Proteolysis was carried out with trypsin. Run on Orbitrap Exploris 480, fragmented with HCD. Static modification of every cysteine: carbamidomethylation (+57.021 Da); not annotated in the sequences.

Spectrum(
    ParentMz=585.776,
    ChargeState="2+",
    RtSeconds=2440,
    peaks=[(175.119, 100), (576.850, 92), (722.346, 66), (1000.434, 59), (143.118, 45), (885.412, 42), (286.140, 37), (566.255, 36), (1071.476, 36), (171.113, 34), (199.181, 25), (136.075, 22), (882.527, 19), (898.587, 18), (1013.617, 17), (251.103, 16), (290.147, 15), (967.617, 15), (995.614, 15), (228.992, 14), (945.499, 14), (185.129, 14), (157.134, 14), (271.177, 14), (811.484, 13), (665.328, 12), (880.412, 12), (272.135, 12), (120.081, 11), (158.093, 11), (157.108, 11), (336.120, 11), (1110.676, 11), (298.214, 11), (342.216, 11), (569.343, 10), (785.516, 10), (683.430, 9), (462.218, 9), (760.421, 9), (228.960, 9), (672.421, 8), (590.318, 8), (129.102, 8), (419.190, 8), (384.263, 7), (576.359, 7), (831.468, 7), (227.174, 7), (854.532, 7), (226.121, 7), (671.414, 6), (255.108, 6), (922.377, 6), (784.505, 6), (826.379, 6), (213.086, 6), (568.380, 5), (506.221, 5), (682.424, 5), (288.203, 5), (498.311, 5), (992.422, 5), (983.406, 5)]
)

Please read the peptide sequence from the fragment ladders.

Neutral mass 1169.537 Da (precursor m/z 585.776, 2+).

y series, read from the C-terminus, starting from water plus a proton (19.018):
y1 175.119: +156.101 = R
y2 290.147: +115.028 = D
y3 419.190: +129.043 = E
y4 566.255: +147.065 = F
y5 665.328: +99.073 = V
y6 722.346: +57.018 = G
y7 885.412: +163.066 = Y
y8 1000.434: +115.022 = D
y9 1071.476: +71.042 = A
Delta mass, final y ion to intact peptide (MH+): 99.07 = V

The b series goes from the N-terminus, and its starting value is a proton (1.007):
b2 171.113: +170.106 = a gap, perhaps A + V, or G + L/I
b3 286.140: +115.027 = D
b5 506.221: +220.081 = a gap, perhaps G + Y

Peptide match VADYGVFEDR; calc. mass 1169.535 Da.

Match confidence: 0.99
Explained peaks:
175.119,y1
722.346,y6
1000.434,y8
143.118,a2
885.412,y7
286.140,b3
566.255,y4
1071.476,y9
171.113,b2
136.075,imm(Y)
290.147,y2
665.328,y5
272.135,y2-H2O
120.081,imm(F)
158.093,y1-NH3
157.108,y1-H2O
336.120,internal DYG
419.190,y3
506.221,b5
983.406,y8-NH3